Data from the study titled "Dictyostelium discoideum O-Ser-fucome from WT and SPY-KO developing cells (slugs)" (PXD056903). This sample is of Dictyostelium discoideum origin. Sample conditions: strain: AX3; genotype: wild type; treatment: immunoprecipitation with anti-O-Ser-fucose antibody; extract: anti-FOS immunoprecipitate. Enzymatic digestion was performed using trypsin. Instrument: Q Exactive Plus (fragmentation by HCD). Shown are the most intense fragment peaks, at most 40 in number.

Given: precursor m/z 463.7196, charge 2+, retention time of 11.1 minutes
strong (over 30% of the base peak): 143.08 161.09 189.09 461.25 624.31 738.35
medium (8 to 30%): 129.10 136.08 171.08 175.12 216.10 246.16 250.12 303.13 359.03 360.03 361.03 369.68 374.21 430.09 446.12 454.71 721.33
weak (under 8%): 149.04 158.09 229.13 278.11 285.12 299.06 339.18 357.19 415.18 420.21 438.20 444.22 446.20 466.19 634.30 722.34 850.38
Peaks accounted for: 175.12 y1 +R; 246.16 y2 +A; 374.21 y3 +Q; 461.25 y4 +S; 624.31 y5 +Y; 738.35 y6 +N; 369.68 y6(2+); 420.21 y7(2+) +T; 189.09 b2 +ST; 303.13 b3 +N; 466.19 b4 +Y; 158.09 y1-17; 229.13 y2-17; 357.19 y3-17; 444.22 y4-17; 721.33 y6-17; 171.08 b2-18; 285.12 b3-18; 161.09 a2; 454.71 prec-18(2+); 216.10 TN internal; 250.12 NY-28 internal; 278.11 NY internal; 136.08 immonium Y
Plausible peptides:
1. STNYSQAR: near certain
Mods: none
Chemical formula: C37H59N13O15
Monoisotopic mass: 925.4254 Da
Precursor error: -0.8 ppm
Explained intensity: 77%
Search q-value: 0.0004